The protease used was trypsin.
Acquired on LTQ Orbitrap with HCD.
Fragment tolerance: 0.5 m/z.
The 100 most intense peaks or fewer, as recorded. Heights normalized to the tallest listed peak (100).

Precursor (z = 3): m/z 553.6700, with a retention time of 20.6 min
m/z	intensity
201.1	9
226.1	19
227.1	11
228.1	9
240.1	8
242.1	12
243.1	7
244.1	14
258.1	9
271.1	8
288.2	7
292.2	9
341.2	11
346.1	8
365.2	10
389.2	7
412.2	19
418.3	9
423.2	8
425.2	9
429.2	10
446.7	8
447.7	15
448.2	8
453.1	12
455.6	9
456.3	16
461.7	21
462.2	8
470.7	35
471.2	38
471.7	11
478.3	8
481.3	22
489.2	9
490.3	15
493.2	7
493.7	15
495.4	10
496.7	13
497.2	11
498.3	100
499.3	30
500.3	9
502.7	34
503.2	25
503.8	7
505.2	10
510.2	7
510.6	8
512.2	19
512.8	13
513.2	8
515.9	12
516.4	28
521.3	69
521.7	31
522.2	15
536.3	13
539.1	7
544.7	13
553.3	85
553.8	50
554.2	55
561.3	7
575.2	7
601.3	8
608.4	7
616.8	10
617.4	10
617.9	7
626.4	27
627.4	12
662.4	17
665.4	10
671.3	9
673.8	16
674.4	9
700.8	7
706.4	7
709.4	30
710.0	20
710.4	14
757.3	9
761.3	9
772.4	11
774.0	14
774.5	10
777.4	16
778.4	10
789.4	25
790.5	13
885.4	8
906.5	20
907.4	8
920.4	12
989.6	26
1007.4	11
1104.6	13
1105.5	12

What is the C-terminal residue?
Arginine, R.

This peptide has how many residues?
14 residues.

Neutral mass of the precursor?
That works out to 1657.988 Da: (m/z − 1.00728) × 3.

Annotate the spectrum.
- 242.1: b2
- 271.1: y2-17
- 288.2: y2
- 481.3: y4-17
- 495.4: y8^2
- 498.3: y4
- 499.3: y4 M+1
- 616.8: y10^2
- 626.4: y5
- 627.4: y5 M+1
- 673.8: y11^2
- 709.4: y12^2
- 757.3: b7
- 789.4: y6
- 790.5: y6 M+1
- 989.6: y8
- 1104.6: y9

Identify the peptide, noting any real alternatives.
LKANKDSLYKPILR - near certain, 99%